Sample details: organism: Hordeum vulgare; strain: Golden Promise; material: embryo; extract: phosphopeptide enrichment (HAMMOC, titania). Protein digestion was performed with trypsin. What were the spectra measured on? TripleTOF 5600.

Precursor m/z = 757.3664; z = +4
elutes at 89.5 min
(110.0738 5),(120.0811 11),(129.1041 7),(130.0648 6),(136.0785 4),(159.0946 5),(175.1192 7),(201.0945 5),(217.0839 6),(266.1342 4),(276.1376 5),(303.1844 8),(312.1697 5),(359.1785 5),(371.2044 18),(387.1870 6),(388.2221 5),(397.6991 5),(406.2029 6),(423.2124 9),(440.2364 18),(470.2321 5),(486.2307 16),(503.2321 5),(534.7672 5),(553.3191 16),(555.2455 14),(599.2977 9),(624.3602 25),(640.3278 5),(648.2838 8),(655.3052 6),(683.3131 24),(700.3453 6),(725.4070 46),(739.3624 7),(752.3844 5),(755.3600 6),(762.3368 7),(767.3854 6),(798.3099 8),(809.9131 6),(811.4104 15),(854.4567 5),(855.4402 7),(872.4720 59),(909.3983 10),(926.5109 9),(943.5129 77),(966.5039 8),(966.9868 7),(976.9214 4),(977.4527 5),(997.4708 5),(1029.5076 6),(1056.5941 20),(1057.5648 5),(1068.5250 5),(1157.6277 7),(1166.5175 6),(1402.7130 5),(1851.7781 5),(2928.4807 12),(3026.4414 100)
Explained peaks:
- 110.0738: imm H
- 120.0811: b2-NH3++
- 159.0946: imm W
- 175.1192: y1
- 217.0839: int(DT)
- 371.2044: b3
- 387.1870: int(LDTG)
- 406.2029: b7-H3PO4++
- 423.2124: y3-NH3
- 440.2364: y3
- 486.2307: b4
- 534.7672: b9-H3PO4++
- 553.3191: y4
- 555.2455: b5-H3PO4
- 599.2977: b10-H3PO4++
- 624.3602: y5
- 648.2838: b10++
- 683.3131: b6-H3PO4
- 725.4070: y6
- 762.3368: b12++
- 809.9131: y15++
- 811.4104: b7-H3PO4
- 854.4567: y7-H2O
- 855.4402: y7-NH3
- 872.4720: y7
- 909.3983: b7
- 943.5129: y8
- 966.5039: y18++
- 976.9214: b17-H2O++
- 997.4708: b8-H3PO4
- 1056.5941: y9
- 1068.5250: b9-H3PO4
- 1157.6277: y10
- 1166.5175: b9
- 1851.7781: b16-H2O
- 3026.4414: prec
Candidate: RVDDS(ph)QKWAELDTGSTTIAFTALHQR
Match probability: 99%
Alternatives: none found
Mods: phosphorylation on S5
Precursor error: +2.3 ppm
Matched intensity: 78%
Backbone bonds with an ion: 17 of 25
Measured neutral mass: 3025.436 Da
Order not fixed by the main ion series: R1-D3, S5-K7, T13-T16, H24-Q25